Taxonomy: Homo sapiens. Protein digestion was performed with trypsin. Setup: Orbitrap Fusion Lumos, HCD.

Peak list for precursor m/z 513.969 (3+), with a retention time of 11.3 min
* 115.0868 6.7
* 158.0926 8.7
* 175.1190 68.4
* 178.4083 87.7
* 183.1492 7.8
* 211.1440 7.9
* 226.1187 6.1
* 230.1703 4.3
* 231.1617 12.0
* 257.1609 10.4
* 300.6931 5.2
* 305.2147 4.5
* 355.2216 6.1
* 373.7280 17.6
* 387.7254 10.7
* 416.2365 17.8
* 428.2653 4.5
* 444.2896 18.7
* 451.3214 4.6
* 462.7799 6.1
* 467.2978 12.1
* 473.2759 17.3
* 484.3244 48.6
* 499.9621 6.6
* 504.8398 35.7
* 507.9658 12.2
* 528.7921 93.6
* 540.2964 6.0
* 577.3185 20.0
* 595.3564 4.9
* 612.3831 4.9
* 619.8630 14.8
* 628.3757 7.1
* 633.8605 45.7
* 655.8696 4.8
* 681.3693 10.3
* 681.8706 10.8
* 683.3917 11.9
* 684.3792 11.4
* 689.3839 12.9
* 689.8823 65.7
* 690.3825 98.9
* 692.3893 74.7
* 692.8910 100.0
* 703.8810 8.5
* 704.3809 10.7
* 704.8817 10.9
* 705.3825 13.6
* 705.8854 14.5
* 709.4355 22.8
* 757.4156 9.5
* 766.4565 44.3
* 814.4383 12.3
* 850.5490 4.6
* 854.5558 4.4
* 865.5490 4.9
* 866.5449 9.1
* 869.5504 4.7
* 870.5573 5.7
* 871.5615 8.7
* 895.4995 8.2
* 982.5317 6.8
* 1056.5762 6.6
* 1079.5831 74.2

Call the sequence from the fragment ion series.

Neutral mass 1538.885 Da (precursor m/z 513.969, 3+).

With water plus a proton (19.018) as the starting point, the y ladder from the C-terminus reads:
y1 175.1190: +156.1012 = R
y? 484.3244: +309.2054 = a gap, left open
y? 612.3831: +128.0587 = Q
y? 709.4355: +97.0524 = P
y? 766.4565: +57.0210 = G
y? 895.4995: +129.0430 = E
y? 982.5317: +87.0322 = S
y? 1079.5831: +97.0514 = P
From the final y ion to the whole peptide (MH+): 460.31 = R with the terminal +304.21

Sequence with mass gaps: [TMTpro]-RPSEGPQ[309.2054]R.

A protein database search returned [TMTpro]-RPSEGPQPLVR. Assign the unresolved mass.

309.2054 Da is PLV, whose residues add up to 309.205.
Peptide mass: 1538.885 Da (calculated).

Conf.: 0.99
Explained peaks: 158.0926: y1-NH3, 175.1190: y1, 183.1492: internal-PL-CO, 211.1440: internal-PL, 226.1187: internal-PQ, 231.1617: b1²⁺, 257.1609: y2-NH3, 305.2147: whole tag, 355.2216: y6²⁺, 387.7254: b4²⁺, 416.2365: b5²⁺, 467.2978: y4-NH3, 484.3244: y4, 507.9658: parent-H2O³⁺, 528.7921: b7²⁺, 540.2964: y10²⁺, 577.3185: b8²⁺, 595.3564: y5-NH3, 612.3831: y5, 628.3757: b3-NH3, 633.8605: b9²⁺, 683.3917: b10²⁺, 709.4355: y6, 757.4156: b4-NH3, 766.4565: y7, 814.4383: b5-NH3, 895.4995: y8, 982.5317: y9, 1056.5762: b7, 1079.5831: y10